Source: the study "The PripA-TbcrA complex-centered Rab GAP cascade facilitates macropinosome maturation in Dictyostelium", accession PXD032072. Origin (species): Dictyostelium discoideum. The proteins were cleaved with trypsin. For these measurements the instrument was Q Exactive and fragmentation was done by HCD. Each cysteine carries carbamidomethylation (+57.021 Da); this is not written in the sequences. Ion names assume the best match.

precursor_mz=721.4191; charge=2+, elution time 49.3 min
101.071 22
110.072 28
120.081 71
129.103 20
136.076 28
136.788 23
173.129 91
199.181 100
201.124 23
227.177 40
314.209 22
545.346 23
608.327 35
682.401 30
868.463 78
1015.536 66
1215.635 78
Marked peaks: {"545.346": "y5", "682.401": "y6 +H", "868.463": "y8 +GE", "1015.536": "y9 +F", "1215.635": "y11 +SL", "608.327": "y11++", "227.177": "b2 +II", "314.209": "b3 +S", "199.181": "a2", "173.129": "int IS-CO", "201.124": "int IS", "110.072": "imm(H)", "120.081": "imm(F)"}
Shortlist: {"IISLFGEHTIVGR": "firm"}
Modified residues: none
Molecular formula: C66H108N18O18
Bond coverage: 6 of 12
From protein: Superoxide dismutase [Cu-Zn] 1 (sodA, Q55GQ5)
Species: Dictyostelium discoideum
Precursor neutral mass: 1440.824 Da
Order not shown by the fragments: G6-E7, T9-R13